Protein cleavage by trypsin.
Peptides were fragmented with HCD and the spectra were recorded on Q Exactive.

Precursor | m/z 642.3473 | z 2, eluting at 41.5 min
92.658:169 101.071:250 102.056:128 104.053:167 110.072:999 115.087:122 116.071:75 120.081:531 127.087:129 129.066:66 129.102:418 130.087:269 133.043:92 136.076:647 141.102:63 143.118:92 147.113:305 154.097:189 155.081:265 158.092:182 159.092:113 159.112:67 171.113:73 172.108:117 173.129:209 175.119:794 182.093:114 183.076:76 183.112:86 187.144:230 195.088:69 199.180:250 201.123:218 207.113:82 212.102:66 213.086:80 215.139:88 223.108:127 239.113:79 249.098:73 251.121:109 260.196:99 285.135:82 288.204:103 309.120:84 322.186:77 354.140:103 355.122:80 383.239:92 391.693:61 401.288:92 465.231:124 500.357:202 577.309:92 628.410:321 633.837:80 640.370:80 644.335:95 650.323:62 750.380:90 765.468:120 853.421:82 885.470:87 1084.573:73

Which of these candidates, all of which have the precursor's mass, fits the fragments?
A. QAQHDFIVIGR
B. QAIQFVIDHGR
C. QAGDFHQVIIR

C, i.e. QAGDFHQVIIR.

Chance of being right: 99%
Peak assignments: 175.119 [y1], 288.204 [y2], 401.288 [y3], 500.357 [y4], 628.410 [y5], 765.468 [y6], 383.239 [y6++], 1084.573 [y9], 158.092 [y1-NH3], 182.093 [b2-H2O], 183.076 [b2-NH3], 239.113 [b3-H2O], 354.140 [b4-H2O], 355.122 [b4-NH3], 101.071 [a1], 172.108 [a2], 633.837 [parent-NH3++], 129.066 [internal AG], 285.135 [internal FH], 110.072 [Imm-H], 120.081 [Imm-F]